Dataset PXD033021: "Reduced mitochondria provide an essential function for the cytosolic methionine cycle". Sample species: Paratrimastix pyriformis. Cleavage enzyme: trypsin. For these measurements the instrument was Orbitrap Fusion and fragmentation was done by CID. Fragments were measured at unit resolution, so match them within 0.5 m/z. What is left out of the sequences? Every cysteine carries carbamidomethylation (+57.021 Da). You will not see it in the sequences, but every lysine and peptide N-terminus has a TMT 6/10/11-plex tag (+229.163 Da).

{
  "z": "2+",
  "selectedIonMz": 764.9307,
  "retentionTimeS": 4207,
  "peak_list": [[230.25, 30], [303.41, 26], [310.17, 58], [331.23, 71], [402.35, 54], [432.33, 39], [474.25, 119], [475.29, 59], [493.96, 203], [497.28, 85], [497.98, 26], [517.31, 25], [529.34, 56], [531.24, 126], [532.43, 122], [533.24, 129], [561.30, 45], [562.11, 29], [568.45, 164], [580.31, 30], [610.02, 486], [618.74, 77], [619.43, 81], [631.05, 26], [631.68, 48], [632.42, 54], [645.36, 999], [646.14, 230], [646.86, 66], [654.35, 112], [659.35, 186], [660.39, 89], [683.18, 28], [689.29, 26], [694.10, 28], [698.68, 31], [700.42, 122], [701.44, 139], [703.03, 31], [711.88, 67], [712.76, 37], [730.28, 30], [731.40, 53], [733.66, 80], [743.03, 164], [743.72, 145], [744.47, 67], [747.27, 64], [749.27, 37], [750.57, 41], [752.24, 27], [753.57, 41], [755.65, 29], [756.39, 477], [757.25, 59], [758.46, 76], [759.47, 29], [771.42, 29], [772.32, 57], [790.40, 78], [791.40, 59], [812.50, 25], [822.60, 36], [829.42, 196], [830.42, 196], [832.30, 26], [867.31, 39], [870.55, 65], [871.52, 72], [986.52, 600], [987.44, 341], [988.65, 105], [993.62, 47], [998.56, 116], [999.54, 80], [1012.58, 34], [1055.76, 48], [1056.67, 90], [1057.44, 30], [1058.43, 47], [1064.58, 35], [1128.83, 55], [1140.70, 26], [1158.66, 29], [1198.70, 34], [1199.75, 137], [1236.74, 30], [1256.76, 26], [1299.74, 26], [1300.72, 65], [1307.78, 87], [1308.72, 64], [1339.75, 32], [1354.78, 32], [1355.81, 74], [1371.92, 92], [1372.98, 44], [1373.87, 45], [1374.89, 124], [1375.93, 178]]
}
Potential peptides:
  TAEQVAPQ[+0.9840]TVVR (85%)
  anything else (15%)
Mods: deamidation on Q8
Formula: C63[13C]4H114N17[15N]O22
Share of listed intensity explained: 20%
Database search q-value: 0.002
Source protein: Ribosome biogenesis protein RLP24 (PAPYR_8883, A0ABQ8UCE0)
Taxon: Paratrimastix pyriformis
Neutral mass: 1527.847 Da
Order taken from the database: P7-Q8, T9-V11
Ions assigned: {"756.39": "precursor-H2O^2+", "829.42": "b6", "659.35": "b4", "531.24": "b3", "700.42": "y6", "474.25": "y4", "998.56": "y9", "660.39": "b4 iso1", "999.54": "y9 iso1", "758.46": "b5", "331.23": "b1", "870.55": "y8", "402.35": "b2", "1198.70": "y11", "1354.78": "b11", "759.47": "b5 iso1", "771.42": "y7", "812.50": "b6-NH3"}